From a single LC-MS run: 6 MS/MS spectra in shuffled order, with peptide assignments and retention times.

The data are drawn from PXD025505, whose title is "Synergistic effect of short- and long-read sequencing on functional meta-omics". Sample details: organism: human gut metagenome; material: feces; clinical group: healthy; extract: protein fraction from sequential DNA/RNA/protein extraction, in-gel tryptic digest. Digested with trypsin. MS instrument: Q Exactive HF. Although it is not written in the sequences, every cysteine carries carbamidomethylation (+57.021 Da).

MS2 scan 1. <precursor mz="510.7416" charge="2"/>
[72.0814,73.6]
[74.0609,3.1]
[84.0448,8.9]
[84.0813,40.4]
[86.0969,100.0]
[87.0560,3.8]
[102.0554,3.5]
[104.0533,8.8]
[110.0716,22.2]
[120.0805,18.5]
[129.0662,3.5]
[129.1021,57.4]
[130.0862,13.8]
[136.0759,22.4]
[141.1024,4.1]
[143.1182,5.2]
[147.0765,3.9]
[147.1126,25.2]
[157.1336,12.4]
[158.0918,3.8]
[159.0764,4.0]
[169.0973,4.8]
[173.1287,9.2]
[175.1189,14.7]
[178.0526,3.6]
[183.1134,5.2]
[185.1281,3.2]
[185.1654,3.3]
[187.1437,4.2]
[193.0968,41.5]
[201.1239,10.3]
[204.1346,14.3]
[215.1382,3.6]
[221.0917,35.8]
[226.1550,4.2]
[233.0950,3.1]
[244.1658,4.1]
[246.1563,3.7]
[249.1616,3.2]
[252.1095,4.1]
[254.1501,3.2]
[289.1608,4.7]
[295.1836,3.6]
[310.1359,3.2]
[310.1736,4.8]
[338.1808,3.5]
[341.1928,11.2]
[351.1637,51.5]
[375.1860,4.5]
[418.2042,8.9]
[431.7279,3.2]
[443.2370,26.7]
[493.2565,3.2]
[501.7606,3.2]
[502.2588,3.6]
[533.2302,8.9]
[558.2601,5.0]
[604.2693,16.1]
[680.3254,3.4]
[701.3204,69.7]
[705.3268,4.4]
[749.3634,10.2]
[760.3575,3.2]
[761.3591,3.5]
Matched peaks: 175.1189: y1 +R; 289.1608: y2 +N; 418.2042: y3 +E; 533.2302: y4 +D; 604.2693: y5 +A; 701.3204: y6 +P; 351.1637: y6++; 221.0917: b2 +GY; 158.0918: y1-NH3; 193.0968: a2; 141.1024: internal-PA-CO; 169.0973: internal-PA; 72.0814: Imm-V; 84.0448: Imm-E-H2O; 87.0560: Imm-N; 102.0554: Imm-E; 136.0759: Imm-Y
Assignment: GYVPADENR
Certainty: very high, 99%
Elution time: 21.0 minutes

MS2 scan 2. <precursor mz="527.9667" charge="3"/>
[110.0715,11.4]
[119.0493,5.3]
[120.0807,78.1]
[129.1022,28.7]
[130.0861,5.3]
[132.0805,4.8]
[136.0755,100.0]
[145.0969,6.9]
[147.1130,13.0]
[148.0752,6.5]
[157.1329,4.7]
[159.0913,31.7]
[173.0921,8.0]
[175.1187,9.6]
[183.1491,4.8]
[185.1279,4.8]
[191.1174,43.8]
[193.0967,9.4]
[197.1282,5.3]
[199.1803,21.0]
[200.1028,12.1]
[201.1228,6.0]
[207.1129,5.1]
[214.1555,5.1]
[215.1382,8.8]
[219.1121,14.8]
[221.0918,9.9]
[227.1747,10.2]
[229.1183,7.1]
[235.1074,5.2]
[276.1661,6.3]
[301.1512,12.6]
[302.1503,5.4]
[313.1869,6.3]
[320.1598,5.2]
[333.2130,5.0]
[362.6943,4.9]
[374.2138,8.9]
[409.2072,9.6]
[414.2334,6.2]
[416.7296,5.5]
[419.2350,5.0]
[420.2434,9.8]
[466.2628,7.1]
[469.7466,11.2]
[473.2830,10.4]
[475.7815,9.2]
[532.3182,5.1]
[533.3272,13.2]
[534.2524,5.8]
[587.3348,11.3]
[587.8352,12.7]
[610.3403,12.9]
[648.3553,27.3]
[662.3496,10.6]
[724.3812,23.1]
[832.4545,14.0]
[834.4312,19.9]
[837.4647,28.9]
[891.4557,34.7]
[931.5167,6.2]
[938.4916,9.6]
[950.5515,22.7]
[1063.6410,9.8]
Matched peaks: 175.1187: y1 +R; 374.2138: y3 +QA; 473.2830: y4 +V; 610.3403: y5 +H; 724.3812: y6 +N; 362.6943: y6++; 837.4647: y7 +I; 419.2350: y7++; 950.5515: y8 +I; 475.7815: y8++; 1063.6410: y9 +I; 532.3182: y9++; 219.1121: b2 +AF; 320.1598: b3 +T; 587.8352: y10-NH3++; 302.1503: b3-H2O; 191.1174: a2; 301.1512: internal-TAQ; 313.1869: internal-AQI; 414.2334: internal-TAQI; 110.0715: Imm-H; 120.0807: Imm-F
Assignment: AFTAQIIINHVQAR
Certainty: very high, 99%
Elution time: 57.0 minutes

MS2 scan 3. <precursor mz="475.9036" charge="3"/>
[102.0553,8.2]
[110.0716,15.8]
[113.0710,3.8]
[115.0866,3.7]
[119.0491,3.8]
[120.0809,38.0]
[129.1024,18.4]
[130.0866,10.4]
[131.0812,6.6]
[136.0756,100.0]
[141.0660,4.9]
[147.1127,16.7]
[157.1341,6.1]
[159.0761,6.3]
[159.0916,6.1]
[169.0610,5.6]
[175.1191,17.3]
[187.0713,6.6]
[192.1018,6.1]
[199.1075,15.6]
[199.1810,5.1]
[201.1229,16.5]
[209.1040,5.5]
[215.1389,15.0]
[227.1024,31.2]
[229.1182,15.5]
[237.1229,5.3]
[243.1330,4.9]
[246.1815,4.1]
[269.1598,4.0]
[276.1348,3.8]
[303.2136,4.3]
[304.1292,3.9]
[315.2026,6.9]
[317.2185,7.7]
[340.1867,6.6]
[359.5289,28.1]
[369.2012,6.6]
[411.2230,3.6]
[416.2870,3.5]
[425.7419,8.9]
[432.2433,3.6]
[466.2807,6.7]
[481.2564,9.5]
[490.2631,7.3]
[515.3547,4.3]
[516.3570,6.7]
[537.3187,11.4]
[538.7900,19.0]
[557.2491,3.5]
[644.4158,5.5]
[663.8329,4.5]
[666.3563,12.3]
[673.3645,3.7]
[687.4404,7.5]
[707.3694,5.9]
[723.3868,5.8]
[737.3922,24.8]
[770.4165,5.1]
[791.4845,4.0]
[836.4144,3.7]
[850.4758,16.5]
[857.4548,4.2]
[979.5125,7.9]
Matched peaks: 175.1191: y1 +R; 303.2136: y2 +K; 466.2807: y3 +Y; 537.3187: y4 +A; 269.1598: y4++; 666.3563: y5 +E; 737.3922: y6 +A; 369.2012: y6++; 850.4758: y7 +I; 425.7419: y7++; 979.5125: y8 +E; 490.2631: y8++; 538.7900: y9++ +P; 359.5289: y9+++; 187.0713: b2 +EG; 481.2564: y8-H2O++; 169.0610: b2-H2O; 102.0553: a1; 159.0761: a2; 199.1075: internal-PE-CO; 215.1389: internal-EI-CO; 227.1024: internal-PE; 243.1330: internal-EI; 340.1867: internal-PEI; 411.2230: internal-PEIA; 136.0756: Imm-Y
Assignment: EGYPEIAEAYKR
Certainty: very high, 99%
Elution time: 41.9 minutes

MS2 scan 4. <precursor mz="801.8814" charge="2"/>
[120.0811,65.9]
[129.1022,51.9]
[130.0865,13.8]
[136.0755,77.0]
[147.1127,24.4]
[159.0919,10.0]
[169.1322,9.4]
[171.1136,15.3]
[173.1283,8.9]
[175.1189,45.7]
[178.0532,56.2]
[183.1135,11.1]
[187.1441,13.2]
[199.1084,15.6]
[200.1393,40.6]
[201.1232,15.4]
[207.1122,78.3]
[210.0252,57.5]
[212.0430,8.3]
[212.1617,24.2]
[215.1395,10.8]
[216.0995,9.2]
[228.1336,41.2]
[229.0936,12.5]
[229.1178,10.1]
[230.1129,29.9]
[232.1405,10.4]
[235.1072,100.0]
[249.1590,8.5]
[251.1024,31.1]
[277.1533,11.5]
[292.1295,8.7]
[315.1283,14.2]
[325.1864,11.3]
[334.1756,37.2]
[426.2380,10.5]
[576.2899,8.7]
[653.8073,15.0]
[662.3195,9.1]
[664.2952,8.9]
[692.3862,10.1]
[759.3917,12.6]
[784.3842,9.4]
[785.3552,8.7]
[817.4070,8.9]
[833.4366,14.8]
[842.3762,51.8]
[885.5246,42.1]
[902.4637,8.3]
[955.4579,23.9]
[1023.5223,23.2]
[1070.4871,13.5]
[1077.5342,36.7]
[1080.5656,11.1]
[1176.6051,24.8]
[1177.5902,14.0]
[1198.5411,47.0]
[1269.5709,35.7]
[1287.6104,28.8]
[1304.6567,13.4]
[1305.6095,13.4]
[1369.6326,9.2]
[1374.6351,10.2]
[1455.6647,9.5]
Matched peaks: 147.1127: y1 +K; 785.3552: y7; 842.3762: y8 +G; 955.4579: y9 +I; 1070.4871: y10 +D; 1198.5411: y12 +GA; 1269.5709: y13 +A; 235.1072: b2 +SF; 334.1756: b3 +V; 129.1022: y1-H2O; 130.0865: y1-NH3; 207.1122: a2; 228.1336: internal-VAG; 315.1283: internal-AGAD; 120.0811: Imm-F
Assignment: SFVAGADIGSMSTMTK
Certainty: very high, 99%
Elution time: 62.5 minutes

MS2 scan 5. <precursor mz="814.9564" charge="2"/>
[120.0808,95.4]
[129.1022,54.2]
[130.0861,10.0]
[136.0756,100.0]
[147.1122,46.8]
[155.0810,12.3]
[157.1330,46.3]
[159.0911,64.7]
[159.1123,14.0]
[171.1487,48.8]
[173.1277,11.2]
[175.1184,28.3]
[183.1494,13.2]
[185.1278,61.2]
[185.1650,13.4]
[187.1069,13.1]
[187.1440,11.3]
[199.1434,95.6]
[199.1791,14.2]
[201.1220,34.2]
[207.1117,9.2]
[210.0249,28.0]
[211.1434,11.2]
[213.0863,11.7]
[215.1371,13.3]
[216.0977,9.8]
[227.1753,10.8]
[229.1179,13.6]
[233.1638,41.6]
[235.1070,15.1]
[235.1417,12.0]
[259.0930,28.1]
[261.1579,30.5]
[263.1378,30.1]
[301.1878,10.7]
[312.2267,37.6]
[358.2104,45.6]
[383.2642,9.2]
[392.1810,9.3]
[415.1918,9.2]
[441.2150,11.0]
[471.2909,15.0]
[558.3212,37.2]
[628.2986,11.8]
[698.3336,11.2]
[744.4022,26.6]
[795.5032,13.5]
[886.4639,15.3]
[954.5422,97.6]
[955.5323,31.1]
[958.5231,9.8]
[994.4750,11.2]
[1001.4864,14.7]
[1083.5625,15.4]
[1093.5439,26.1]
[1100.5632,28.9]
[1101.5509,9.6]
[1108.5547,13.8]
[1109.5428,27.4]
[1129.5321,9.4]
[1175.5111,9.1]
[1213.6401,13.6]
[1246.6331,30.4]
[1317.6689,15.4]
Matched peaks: 147.1122: y1 +K; 301.1878: y3 +PG; 358.2104: y4 +G; 471.2909: y5 +I; 558.3212: y6 +S; 744.4022: y7 +W; 954.5422: y9 +PI; 1083.5625: y10 +E; 1246.6331: y11 +Y; 1317.6689: y12 +A; 199.1434: b2 +VV; 312.2267: b3 +I; 383.2642: b4 +A; 129.1022: y1-H2O; 130.0861: y1-NH3; 187.1069: y2-NH3; 171.1487: a2; 155.0810: internal-GP; 157.1330: internal-IA-CO; 173.1277: internal-SI-CO; 183.1494: internal-PI-CO; 185.1278: internal-IA; 201.1220: internal-SI; 207.1117: internal-AY-CO; 211.1434: internal-PI; 235.1070: internal-AY; 136.0756: Imm-Y; 159.0911: Imm-W
Assignment: VVIAYEPIWSIGPGK
Certainty: very high, 99%
Elution time: 85.2 minutes

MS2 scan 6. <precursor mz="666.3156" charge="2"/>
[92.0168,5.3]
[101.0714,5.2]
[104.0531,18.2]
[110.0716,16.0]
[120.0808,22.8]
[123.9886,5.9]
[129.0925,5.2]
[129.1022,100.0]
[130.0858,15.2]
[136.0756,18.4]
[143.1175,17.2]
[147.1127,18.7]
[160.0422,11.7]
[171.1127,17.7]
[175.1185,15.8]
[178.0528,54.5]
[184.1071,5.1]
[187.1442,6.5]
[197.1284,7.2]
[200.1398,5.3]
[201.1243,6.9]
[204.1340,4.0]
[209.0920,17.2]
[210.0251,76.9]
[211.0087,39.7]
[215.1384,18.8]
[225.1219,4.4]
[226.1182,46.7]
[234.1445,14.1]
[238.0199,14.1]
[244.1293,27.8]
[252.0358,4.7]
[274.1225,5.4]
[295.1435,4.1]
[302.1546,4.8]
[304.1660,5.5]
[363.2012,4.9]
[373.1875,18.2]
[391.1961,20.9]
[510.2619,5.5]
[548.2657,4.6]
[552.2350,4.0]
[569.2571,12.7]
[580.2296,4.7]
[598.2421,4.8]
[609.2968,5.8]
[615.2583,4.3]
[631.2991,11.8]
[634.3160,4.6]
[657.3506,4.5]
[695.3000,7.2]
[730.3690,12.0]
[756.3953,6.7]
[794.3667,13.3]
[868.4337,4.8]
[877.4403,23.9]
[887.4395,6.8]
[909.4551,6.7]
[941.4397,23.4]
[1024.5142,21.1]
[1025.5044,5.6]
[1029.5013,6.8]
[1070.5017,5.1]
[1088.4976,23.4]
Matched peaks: 147.1127: y1 +K; 234.1445: y2 +S; 548.2657: y5 +NEA; 695.3000: y6 +M[Oxidation]; 794.3667: y7 +V; 941.4397: y8 +F; 1088.4976: y9 +F; 244.1293: b2 +DK; 391.1961: b3 +F; 129.1022: y1-H2O; 130.0858: y1-NH3; 631.2991: y6-CH4SO; 730.3690: y7-CH4SO; 877.4403: y8-CH4SO; 1070.5017: y9-H2O; 226.1182: b2-H2O; 373.1875: b3-H2O; 363.2012: a3; 634.3160: p-CH4SO++; 104.0531: Imm-M; 120.0808: Imm-F
Assignment: DKFFVM[Oxidation]NEASK
Certainty: high, 90%
Elution time: 30.8 minutes